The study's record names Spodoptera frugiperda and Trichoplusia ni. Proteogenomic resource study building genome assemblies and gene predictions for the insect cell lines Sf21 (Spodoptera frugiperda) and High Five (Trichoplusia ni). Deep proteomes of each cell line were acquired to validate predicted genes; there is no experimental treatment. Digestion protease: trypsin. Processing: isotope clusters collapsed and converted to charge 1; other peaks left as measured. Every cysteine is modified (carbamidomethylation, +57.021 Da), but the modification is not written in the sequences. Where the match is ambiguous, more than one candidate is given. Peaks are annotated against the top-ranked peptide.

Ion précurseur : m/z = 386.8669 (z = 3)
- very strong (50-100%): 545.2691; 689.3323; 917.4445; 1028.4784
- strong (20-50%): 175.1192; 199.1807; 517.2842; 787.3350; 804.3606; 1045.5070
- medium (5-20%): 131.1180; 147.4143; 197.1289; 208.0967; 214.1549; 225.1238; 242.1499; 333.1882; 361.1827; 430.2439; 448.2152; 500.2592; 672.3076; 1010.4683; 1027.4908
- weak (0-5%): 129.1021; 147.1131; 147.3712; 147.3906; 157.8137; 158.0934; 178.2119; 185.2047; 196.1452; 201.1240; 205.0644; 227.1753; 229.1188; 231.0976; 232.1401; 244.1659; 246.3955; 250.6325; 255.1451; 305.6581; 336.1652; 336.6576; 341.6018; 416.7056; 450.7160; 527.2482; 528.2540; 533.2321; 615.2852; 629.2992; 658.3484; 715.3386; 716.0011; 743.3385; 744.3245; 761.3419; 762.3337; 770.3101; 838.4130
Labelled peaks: 175.12 y1 +R, 361.18 y3 +GE, 517.28 y4 +R, 689.33 y6 +GD, 804.36 y7 +D, 917.44 y8 +L, 1045.51 y9 +Q, 242.15 b2 +LQ, 158.09 y1-NH3, 500.26 y4-NH3, 250.63 y4-NH3++, 615.29 y5-NH3, 672.31 y6-NH3, 336.17 y6-H2O++, 336.66 y6-NH3++, 787.34 y7-NH3, 450.72 y8-NH3++, 1027.49 y9-H2O, 1028.48 y9-NH3, 225.12 b2-NH3, 838.41 b8-NH3, 214.15 a2, 201.12 int. LD-CO, 229.12 int. LD
Peptide matches:
#1 LQLDGDRGER, probability 99%
Mass error: -0.0 ppm
Matched intensity: 65%
Cleavages seen: 7 of 9
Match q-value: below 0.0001
Measured neutral mass: 1157.579 Da